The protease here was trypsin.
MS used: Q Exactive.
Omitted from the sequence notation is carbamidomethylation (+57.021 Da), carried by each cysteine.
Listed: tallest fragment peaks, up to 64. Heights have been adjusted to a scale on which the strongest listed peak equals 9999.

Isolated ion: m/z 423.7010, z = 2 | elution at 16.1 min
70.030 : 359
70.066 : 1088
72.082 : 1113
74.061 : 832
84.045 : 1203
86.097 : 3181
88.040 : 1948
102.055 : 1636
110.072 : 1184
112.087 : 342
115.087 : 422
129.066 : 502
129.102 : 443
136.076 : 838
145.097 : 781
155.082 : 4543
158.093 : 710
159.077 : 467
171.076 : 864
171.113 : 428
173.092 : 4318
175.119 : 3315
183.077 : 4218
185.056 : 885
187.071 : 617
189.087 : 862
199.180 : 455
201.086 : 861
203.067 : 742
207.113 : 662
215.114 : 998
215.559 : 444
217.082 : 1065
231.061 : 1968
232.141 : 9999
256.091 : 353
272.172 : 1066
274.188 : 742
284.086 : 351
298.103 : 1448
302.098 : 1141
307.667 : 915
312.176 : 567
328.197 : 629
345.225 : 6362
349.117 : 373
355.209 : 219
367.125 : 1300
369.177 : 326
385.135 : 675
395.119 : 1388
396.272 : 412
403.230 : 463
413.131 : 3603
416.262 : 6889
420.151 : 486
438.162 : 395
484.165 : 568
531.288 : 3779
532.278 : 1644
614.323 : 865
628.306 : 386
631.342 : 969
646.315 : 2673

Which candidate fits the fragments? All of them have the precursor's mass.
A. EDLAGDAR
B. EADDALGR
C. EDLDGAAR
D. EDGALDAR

EADDALGR (B). A count of matched b and y ions gives 1 for A, 7 for B, 1 for C and 2 for D.

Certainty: confident, 99%
Ion assignments: {"84.045": "immonium E-H2O", "86.097": "immonium L/I", "88.040": "immonium D", "102.055": "a1", "112.087": "immonium R-NH3", "158.093": "y1-NH3", "159.077": "AD-CO internal", "171.113": "LG internal", "173.092": "a2", "175.119": "y1", "183.077": "b2-H2O", "187.071": "AD internal", "201.086": "b2", "203.067": "DD-CO internal", "215.114": "y2-NH3", "231.061": "DD internal", "232.141": "y2", "298.103": "b3-H2O", "302.098": "ADD internal", "328.197": "y3-NH3", "345.225": "y3", "413.131": "b4-H2O", "416.262": "y4", "484.165": "b5-H2O", "531.288": "y5", "628.306": "y6-H2O", "646.315": "y6"}